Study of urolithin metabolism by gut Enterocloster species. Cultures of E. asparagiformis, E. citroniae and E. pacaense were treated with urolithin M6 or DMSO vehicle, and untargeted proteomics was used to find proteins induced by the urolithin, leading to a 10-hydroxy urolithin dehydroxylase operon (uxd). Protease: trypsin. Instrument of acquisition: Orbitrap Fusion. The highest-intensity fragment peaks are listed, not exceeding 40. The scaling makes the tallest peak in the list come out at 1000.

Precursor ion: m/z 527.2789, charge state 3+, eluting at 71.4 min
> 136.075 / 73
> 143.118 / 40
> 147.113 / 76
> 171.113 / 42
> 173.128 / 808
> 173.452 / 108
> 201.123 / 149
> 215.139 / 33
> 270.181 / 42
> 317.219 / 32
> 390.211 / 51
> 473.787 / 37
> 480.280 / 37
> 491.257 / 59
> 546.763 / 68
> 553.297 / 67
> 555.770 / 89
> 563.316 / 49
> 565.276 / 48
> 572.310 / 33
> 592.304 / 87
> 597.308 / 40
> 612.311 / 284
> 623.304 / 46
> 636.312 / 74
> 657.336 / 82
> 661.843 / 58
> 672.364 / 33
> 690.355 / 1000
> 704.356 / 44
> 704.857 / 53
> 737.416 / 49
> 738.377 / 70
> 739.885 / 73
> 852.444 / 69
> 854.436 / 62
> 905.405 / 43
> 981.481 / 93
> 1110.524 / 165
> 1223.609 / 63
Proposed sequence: TVGVIEEDKEYGIK, 0.99
Chemical formula: C70H114N16O25; Theoretical neutral mass: 1578.8141 Da; Intensity explained: 78%; Bonds covered: 11 of 13; Precursor neutral mass: 1578.815 Da; Order not fixed by the main ion series: K9-E10, G12-I13
Explained peaks: immonium Y at 136.075; internal GI-CO at 143.118; y(1) at 147.113; internal GI at 171.113; a(2) at 173.128; b(2) at 201.123; internal GVI at 270.181; y(3) at 317.219; y(4) at 480.280; y(9)-H2O++ at 546.763; y(9)++ at 555.770; y(5)-NH3 at 592.304; y(10)++ at 612.311; b(11)-H2O++ at 623.304; y(11)++ at 661.843; y(12)++ at 690.355; y(6) at 737.416; y(13)++ at 739.885; y(7) at 852.444; y(8) at 981.481; y(9) at 1110.524; y(10) at 1223.609